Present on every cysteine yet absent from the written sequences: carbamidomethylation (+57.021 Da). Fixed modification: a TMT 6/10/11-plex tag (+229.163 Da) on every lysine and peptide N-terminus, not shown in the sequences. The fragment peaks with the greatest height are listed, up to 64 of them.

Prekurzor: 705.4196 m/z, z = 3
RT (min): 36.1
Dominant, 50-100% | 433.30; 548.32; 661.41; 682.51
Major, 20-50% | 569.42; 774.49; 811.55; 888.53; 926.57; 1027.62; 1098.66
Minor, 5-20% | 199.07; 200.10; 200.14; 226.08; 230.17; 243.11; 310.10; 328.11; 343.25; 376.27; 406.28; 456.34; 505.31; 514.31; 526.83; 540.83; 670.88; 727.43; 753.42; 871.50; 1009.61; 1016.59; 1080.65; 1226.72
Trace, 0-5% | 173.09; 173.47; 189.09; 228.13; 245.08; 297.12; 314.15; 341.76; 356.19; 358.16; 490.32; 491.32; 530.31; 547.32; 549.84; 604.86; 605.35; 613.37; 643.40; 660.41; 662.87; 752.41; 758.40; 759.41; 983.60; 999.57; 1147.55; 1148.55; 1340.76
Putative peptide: IILLEDTAQNLLDGK, high
Calculated mass: 2113.2400 Da
Precursor error: -1.4 ppm
Share of listed intensity explained: 78%
Bonds covered: 14 of 14
Protein: RBR-type E3 ubiquitin transferase (CTHT_0017500, G0S2K0)
Protein positions: 599-613
Measured neutral mass: 2113.237 Da
Residues the ladder does not order: none
What each peak is: 376.27 -> y_1, 433.30 -> y_2, 548.32 -> y_3, 661.41 -> y_4, 774.49 -> y_5, 888.53 -> y_6, 1016.59 -> y_7, 343.25 -> b_1, 456.34 -> b_2, 569.42 -> b_3, 682.51 -> b_4, 811.55 -> b_5, 926.57 -> b_6, 1027.62 -> b_7, 1098.66 -> b_8, 1226.72 -> b_9, 1340.76 -> b_10, 530.31 -> y_3-H2O, 643.40 -> y_4-H2O, 871.50 -> y_6-NH3, 999.57 -> y_7-NH3, 1009.61 -> b_7-H2O, 1080.65 -> b_8-H2O, 173.09 -> internal TA, 200.10 -> internal AQ, 200.14 -> internal NL-CO, 228.13 -> internal NL, 243.11 -> internal QN, 245.08 -> internal ED, 314.15 -> internal AQN, 356.19 -> internal QNL, 358.16 -> internal LED, 230.17 -> tag ion

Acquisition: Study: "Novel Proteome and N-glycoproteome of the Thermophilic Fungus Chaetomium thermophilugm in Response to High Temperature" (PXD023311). The sample derives from Thermochaetoides thermophila. Protein digestion was performed with trypsin. Note that the data were acquired on Q Exactive Plus with HCD fragmentation.